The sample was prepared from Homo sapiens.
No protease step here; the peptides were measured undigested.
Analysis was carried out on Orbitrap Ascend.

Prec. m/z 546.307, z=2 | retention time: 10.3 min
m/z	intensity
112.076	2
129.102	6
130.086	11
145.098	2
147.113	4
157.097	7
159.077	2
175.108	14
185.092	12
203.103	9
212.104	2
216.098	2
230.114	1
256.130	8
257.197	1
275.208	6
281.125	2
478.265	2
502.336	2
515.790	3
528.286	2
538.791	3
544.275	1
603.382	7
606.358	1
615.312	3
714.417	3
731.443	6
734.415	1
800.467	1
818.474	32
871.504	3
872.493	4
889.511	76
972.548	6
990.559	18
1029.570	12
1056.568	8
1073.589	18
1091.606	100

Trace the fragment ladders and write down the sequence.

The precursor's neutral mass is 1090.599 Da, given m/z 546.307 and charge 2+.

With water plus a proton (19.018) as the starting point, the y ladder from the C-terminus reads:
y1 147.113: +128.095 = K
y2 275.208: +128.095 = K
y4 502.336: +227.128 = a mass that would fit A + R, or L/I + N, or Q + V
y5 603.382: +101.046 = T
y6 731.443: +128.061 = Q
y7 818.474: +87.031 = S
y8 889.511: +71.037 = A
y9 990.559: +101.048 = T
Interval from the last y ion to the full peptide (MH+): 101.05 = T

So far the sequence reads TTASQT(227.128 Da)KK, with masses in place of the unread parts.

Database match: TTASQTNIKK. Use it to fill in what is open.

Gap 227.128 -> NI (227.127)
The peptide's calculated mass is 1090.598 Da.

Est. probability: 99%
Peak assignments: 129.102 = y1-18 | 130.086 = y1-17 | 147.113 = y1 | 159.077 = int(AS) | 175.108 = a2 | 185.092 = b2-18 | 203.103 = b2 | 212.104 = int(QT-18) | 216.098 = int(SQ) | 230.114 = int(QT) | 256.130 = b3-18 | 257.197 = y2-18 | 275.208 = y2 | 502.336 = y4 | 603.382 = y5 | 714.417 = y6-17 | 731.443 = y6 | 800.467 = y7-18 | 818.474 = y7 | 871.504 = y8-18 | 889.511 = y8 | 972.548 = y9-18 | 990.559 = y9 | 1091.606 = prec